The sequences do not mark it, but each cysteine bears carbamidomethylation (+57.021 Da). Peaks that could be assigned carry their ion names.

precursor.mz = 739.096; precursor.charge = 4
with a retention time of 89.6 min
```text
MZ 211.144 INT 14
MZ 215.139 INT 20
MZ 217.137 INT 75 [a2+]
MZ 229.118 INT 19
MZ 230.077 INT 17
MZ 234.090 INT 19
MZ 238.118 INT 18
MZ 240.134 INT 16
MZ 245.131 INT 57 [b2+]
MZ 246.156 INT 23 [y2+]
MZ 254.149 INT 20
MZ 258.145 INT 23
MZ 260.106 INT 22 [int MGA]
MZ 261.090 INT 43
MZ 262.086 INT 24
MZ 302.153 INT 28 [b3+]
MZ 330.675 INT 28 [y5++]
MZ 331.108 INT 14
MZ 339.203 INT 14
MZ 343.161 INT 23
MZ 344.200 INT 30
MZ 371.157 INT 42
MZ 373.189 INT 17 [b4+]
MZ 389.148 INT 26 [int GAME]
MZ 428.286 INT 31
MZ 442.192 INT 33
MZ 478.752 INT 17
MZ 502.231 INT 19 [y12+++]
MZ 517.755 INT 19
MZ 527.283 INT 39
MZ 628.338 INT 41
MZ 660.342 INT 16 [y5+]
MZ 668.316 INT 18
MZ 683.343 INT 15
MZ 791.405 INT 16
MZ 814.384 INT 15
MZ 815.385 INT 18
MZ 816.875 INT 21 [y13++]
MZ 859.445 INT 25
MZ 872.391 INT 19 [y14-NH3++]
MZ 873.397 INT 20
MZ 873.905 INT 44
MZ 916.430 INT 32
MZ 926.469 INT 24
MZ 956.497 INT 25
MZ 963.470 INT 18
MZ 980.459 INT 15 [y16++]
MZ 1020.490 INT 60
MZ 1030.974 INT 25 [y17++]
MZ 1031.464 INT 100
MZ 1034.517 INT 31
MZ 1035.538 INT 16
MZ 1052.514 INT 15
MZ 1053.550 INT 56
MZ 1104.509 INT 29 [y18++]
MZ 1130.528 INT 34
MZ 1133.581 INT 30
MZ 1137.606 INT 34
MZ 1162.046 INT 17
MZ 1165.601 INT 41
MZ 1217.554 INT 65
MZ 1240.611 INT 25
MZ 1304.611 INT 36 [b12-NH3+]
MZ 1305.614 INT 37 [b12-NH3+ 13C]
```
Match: LMGAMEIFTAQQQEDIKDEDEREAR
Confidence: highly likely, 90%
Molecular formula: C122H197N35O46S2; Monoisotopic mass: 2952.3593 Da; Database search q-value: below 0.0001; Protein match: Fas (TNFRSF6) associated factor 1 (faf1, A0A8C4IUN4); Protein's organism: Dicentrarchus labrax; Neutral mass: 2952.355 Da

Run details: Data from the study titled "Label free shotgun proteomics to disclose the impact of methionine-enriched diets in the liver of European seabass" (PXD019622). Species of origin: Dicentrarchus labrax. Sample details: material: liver; time: 85 days of feeding. Protein digestion was performed with trypsin. These spectra were measured on Q Exactive.